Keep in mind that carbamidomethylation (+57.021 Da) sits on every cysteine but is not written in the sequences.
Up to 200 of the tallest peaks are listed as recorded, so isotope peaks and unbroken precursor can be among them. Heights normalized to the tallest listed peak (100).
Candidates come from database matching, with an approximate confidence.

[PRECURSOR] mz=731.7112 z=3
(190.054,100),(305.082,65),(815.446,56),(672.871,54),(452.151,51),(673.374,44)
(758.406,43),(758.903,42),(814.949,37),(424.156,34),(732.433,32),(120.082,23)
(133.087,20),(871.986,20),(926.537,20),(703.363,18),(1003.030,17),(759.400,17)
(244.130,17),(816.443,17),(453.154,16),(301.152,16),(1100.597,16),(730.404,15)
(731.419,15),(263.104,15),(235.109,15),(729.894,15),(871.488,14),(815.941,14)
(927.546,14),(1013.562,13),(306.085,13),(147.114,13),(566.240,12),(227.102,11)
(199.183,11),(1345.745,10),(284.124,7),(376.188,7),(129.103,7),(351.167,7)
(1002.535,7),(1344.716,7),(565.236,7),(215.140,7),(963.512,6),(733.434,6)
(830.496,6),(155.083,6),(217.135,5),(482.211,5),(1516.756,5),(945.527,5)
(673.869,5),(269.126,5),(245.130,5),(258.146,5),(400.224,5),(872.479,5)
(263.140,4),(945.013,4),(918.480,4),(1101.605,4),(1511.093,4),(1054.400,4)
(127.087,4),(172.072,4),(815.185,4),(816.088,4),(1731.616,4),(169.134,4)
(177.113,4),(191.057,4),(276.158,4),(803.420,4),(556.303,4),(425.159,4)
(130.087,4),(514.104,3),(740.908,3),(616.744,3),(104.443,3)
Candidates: {"(ac)-M(ox)DFLLGNPFSSPVGQRIEK": "99%"}
Modified residues: acetylation on the N-terminus and oxidation on M1 | Precursor error: +8.3 ppm | Explained intensity: 72% | Order not shown by the fragments: P8-F9, P12-I17
Assignments:
190.05 b_1+
305.08 b_2+
815.45 y_15++ 13C
672.87 y_12++
452.15 b_3+
673.37 y_12++ 13C
758.41 y_14++
758.90 y_14++ 13C
814.95 y_15++
424.16 a_3+
120.08 Imm-F
871.99 y_16++ 13C
926.54 y_8+
759.40 y_14++ 13C2
816.44 y_15++ 13C3
453.15 b_3+ 13C
1100.60 y_10+
263.10 internal DF
235.11 internal FS
729.89 y_13++
871.49 y_16++
815.94 y_15++ 13C2
927.55 y_8+ 13C
306.09 b_2+ 13C
147.11 y_1+
376.19 internal DFL
129.10 y_1-H2O+
1002.54 y_18++
1344.72 y_12+
565.24 b_4+
217.14 internal PF-CO
269.13 internal GNP
245.13 internal PF
258.15 y_2-H2O+
872.48 y_16++ 13C2
945.01 y_17++
1101.61 y_10+ 13C
172.07 internal GN
191.06 b_1+ 13C
276.16 y_2+
425.16 a_3+ 13C
130.09 y_1-NH3+

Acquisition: The sample originates from Homo sapiens. Sample details: method: Q Exactive, LC-MS/MS. Digestion was done with trypsin. These are HCD spectra.